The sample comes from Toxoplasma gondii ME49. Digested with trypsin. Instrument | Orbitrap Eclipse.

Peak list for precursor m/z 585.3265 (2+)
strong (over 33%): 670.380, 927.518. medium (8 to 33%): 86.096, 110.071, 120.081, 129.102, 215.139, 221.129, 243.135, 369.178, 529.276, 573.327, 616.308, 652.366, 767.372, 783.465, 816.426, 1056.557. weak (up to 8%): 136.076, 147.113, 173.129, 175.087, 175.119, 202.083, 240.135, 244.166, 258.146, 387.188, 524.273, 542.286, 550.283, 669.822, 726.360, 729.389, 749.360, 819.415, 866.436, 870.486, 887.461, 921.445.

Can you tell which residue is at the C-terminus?
Residue: lysine (K).

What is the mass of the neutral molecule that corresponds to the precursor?
The m/z less the proton mass (1.00728), all multiplied by 2, is 1168.638 Da.

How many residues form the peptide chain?
Residue count: 11.

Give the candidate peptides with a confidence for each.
{"LEGSLPPSLEK": "confident, 99%"}

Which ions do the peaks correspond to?
y1 (147.11), y5 (573.33), y6 (670.38), y7 (783.47), y8 (870.49), y9 (927.52), y10 (1056.56), b2 (243.14), b4 (387.19), y1-H2O (129.10), y2-H2O (258.15), y6-H2O (652.37), b4-H2O (369.18), a2 (215.14), PPSLE internal (524.27), immonium L/I (86.10)
Further peaks fit a co-eluting peptide: ATADHASLVASLSPQER (3+), giving y1 (175.12), y4 (529.28), y5 (616.31), y6 (729.39), b8 (767.37), y7 (816.43), b9 (866.44), y8 (887.46)